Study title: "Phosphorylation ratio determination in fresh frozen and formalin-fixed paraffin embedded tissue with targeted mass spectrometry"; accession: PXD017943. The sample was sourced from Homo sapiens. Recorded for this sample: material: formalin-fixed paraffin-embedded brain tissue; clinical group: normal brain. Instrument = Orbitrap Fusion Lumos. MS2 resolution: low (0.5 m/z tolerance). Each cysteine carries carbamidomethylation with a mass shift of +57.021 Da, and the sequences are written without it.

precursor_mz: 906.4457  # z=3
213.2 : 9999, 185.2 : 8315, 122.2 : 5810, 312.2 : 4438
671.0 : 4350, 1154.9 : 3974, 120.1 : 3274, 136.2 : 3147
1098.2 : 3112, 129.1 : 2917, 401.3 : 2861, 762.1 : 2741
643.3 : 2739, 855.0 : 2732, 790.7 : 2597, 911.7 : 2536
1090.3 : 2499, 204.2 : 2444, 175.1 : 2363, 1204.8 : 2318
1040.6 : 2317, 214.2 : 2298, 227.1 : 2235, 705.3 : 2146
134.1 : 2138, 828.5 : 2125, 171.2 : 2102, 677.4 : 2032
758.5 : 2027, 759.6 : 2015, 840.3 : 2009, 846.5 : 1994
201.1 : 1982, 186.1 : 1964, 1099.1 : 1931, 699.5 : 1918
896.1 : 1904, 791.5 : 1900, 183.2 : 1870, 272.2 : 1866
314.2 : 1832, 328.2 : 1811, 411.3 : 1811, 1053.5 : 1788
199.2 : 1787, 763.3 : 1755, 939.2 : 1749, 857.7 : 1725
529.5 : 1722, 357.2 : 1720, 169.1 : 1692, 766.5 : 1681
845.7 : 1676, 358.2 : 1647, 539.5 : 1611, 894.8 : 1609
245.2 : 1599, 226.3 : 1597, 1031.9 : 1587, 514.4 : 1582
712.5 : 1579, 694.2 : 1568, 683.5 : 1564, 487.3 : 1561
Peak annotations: 213.2 [b2], 185.2 [a2], 312.2 [b3], 671.0 [y11 2+], 1154.9 [y20-H3PO4 2+], 1098.2 [y19-H3PO4 2+], 401.3 [y3], 762.1 [y13-H3PO4 2+], 643.3 [y5], 855.0 [y15-H3PO4 2+], 790.7 [y14-H3PO4 2+], 911.7 [y16-H3PO4 2+ or b8], 175.1 [y1], 1040.6 [b9], 758.5 [y6], 201.1 [y3 2+], 1053.5 [b19-H3PO4 2+], 514.4 [y4]
Proposed sequence: LVVLDEELEGIS[Phospho]PDELKDELPER
Confidence: 0.99
Runners-up: none
Modifications: phosphorylation on S12
Explained intensity: 40%
Source protein: Glia maturation factor beta (GMFB, P60983)
Position in protein: 42-64
Order taken from the database: L1-V2, L4-E9, G10-S12, P13-K17, P21-E22